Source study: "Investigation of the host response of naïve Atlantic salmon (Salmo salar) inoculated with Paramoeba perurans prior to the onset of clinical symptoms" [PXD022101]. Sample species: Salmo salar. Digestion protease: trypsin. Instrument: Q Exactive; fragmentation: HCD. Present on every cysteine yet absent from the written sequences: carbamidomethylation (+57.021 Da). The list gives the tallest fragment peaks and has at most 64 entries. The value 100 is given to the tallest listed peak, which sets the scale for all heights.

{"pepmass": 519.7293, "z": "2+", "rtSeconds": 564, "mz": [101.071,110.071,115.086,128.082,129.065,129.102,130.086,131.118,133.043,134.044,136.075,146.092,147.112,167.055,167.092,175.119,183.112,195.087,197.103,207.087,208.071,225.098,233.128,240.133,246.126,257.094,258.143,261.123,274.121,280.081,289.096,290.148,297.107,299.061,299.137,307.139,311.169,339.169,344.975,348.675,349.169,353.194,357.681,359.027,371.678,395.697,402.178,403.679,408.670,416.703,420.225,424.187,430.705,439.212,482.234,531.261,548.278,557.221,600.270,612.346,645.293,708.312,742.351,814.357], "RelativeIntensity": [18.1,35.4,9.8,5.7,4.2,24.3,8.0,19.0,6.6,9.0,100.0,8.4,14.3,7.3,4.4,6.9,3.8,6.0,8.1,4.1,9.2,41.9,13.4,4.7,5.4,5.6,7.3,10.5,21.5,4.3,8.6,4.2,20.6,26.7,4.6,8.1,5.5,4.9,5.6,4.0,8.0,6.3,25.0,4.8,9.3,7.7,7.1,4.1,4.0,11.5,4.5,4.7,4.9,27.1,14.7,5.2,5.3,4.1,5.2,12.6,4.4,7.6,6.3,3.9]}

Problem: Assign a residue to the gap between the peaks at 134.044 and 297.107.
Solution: The step is 163.063; tyrosine (Y) has residue mass 163.063 and matches it.

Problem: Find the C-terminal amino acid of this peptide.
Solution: Aspartate, symbol D.

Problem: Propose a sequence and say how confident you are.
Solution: SHKEPYYD, probability 0.98

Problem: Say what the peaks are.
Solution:
110.071 imm(H)
134.044 y1
136.075 imm(Y)
197.103 a2
207.087 b2-H2O
225.098 b2
290.148 b5^2+
297.107 y2
353.194 b3
371.678 b6^2+
424.187 int PYY
482.234 b4
557.221 y4
742.351 b6
814.357 y6